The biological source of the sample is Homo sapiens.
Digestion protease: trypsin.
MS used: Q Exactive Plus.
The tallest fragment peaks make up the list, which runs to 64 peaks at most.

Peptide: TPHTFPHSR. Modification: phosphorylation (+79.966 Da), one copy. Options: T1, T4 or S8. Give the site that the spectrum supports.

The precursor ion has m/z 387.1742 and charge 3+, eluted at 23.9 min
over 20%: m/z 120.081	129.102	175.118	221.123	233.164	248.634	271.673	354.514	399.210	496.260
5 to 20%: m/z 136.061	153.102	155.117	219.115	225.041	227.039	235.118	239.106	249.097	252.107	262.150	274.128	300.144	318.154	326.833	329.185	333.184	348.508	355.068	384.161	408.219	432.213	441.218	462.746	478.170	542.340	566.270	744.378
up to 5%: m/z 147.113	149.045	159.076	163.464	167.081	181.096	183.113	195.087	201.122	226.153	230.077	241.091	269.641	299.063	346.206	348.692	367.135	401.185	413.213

With the modification on T1 there is a fit to y7^2 at 441.218 and y6 at 744.378; with it on T4 there is not. Looking at y4^2 at 248.634, y3 at 399.210 and y4 at 496.260, the match is with T1, not with S8. The modification is assigned to T1: T(ph)PHTFPHSR.

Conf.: almost certain, 98%
Peaks accounted for: 120.08 = imm F; 175.12 = y1; 181.10 = b2-H3PO4; 235.12 = internal PH; 248.63 = y4^2; 262.15 = y2; 318.15 = b3-H3PO4; 326.83 = y8^3; 354.51 = prec-H3PO4^3; 399.21 = y3; 432.21 = y7-H2O^2; 441.22 = y7^2; 496.26 = y4; 566.27 = b5-H3PO4; 744.38 = y6